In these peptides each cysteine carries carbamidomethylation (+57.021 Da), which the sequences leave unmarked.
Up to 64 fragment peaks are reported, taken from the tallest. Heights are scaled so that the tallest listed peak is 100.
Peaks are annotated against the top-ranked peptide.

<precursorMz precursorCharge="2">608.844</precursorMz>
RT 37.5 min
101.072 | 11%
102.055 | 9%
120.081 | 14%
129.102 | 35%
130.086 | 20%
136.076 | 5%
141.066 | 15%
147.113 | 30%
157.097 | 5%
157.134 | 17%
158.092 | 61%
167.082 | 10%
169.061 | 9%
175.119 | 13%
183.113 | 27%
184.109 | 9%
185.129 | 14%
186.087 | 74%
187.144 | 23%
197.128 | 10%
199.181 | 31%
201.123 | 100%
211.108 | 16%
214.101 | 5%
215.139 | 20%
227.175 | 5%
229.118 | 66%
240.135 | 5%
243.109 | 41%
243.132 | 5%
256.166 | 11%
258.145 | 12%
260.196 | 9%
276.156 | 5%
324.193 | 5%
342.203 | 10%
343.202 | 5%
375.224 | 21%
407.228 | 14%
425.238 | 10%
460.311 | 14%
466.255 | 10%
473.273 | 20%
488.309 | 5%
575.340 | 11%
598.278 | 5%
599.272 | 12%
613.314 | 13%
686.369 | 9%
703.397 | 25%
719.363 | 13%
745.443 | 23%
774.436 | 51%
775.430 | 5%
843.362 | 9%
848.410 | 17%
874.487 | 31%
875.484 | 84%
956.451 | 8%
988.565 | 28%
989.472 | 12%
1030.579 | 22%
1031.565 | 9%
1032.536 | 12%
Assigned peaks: 147.113 (y1), 260.196 (y2), 460.311 (y4), 575.340 (y5), 703.397 (y6), 774.436 (y7), 875.484 (y8), 988.565 (y9), 229.118 (b2), 342.203 (b3), 129.102 (y1-H2O), 130.086 (y1-NH3), 686.369 (y6-NH3), 211.108 (b2-H2O), 324.193 (b3-H2O), 425.238 (b4-H2O), 102.055 (a1), 201.123 (a2), 101.072 (imm Q)
Match: EVITAQDTVIK
Match confidence: 99%
Bonds covered: 8 of 10; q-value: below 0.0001; Taxon: Homo sapiens; Precursor neutral mass: 1215.673 Da

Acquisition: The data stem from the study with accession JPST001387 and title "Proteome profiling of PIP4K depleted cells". Organism of origin: Homo sapiens. Sample details: strain: U2OS; material: cells. The digestion used trypsin. The mass spectrometer used for acquisition was Q Exactive.